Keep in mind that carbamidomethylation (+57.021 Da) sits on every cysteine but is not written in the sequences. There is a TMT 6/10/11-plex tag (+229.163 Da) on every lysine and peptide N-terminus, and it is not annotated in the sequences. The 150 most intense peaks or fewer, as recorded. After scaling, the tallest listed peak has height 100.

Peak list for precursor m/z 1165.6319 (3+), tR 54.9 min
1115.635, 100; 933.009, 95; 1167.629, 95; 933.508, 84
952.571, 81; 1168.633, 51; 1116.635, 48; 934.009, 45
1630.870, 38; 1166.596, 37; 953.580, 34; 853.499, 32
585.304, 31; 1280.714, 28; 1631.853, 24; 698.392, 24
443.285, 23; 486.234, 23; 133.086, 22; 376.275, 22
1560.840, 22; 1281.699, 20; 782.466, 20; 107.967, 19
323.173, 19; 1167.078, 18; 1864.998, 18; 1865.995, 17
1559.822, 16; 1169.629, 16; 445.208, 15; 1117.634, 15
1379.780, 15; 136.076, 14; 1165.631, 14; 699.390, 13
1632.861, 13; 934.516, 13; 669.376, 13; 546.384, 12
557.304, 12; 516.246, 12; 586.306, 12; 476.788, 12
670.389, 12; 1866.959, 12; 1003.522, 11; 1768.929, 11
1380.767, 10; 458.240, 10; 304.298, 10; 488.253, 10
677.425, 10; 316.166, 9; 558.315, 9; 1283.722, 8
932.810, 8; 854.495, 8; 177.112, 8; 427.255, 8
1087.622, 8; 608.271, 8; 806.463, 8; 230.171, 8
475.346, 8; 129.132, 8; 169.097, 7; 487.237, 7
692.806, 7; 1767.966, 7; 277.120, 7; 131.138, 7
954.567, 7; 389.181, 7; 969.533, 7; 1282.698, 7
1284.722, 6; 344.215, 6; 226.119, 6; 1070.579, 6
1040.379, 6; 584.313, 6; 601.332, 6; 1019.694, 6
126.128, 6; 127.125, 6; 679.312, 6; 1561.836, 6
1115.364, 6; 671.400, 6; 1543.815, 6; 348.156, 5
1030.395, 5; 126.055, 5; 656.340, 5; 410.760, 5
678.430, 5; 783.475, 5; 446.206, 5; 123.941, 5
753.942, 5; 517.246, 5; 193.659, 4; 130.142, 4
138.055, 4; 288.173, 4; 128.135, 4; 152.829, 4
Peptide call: NVPEIAVYPAFEAPPQYVLPTYEMAVK
Probability: 99%
Modified residues: only the fixed ones
Formula: C160[13C]8H254N32[15N]2O44S
Monoisotopic mass: 3493.8613 Da
Precursor error: +3.6 ppm
Intensity explained: 74%
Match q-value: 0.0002
Taxon: Rattus norvegicus
Peak annotations: {"376.28": "y1", "475.35": "y2", "546.38": "y3", "677.43": "y4", "806.46": "y5", "969.53": "y6", "1070.58": "y7", "1167.63": "y8", "584.31": "y8++", "1280.71": "y9", "1379.78": "y10", "1767.97": "y13", "1865.00": "y14", "933.01": "y14++", "344.22": "b1", "443.29": "b2", "669.38": "b4", "782.47": "b5", "853.50": "b6", "952.57": "b7", "1115.64": "b8", "1283.72": "b10", "1559.82": "b12", "1630.87": "b13", "1165.63": "prec+++", "169.10": "int PA", "226.12": "int PQ", "277.12": "int FE", "316.17": "int PAF", "323.17": "int PPQ", "348.16": "int AFE", "389.18": "int PQY", "445.21": "int PAFE", "486.23": "int PPQY", "488.25": "int PQYV", "516.25": "int PAFEA", "585.30": "int PPQYV", "601.33": "int PQYVL", "698.39": "int PPQYVL", "136.08": "Y immonium", "230.17": "tag ion", "126.13": "tag reporter", "127.13": "tag reporter", "128.14": "tag reporter", "129.13": "tag reporter", "130.14": "tag reporter", "131.14": "tag reporter", "487.24": "int PPQY M+1", "517.25": "int PAFEA M+1", "586.31": "int PPQYV M+1", "678.43": "y4 M+1", "699.39": "int PPQYVL M+1", "783.48": "b5 M+1", "933.51": "y14++ M+1", "934.01": "y14++ M+2", "934.52": "y14++ M+3", "953.58": "b7 M+1", "1116.64": "b8 M+1", "1117.63": "b8 M+2", "1168.63": "y8 M+1", "1169.63": "y8 M+2", "1284.72": "b10 M+1", "1866.00": "y14 M+1"}

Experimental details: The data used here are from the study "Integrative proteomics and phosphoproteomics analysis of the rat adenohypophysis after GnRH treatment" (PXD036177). The biological source of the sample is Rattus norvegicus. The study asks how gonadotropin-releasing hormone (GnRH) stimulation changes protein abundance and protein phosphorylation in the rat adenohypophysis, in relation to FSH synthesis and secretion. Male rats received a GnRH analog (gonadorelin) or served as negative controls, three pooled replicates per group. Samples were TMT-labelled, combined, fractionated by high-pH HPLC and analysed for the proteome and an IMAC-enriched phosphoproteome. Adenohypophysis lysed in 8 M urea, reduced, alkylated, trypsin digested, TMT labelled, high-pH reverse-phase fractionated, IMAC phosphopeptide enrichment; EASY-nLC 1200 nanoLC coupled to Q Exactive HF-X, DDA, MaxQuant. Recorded for this sample: material: adenohypophysis; multiplexed conditions: negative control and GnRH (gonadorelin) treated. Enzyme used for proteolysis: trypsin. Fragmentation method: HCD.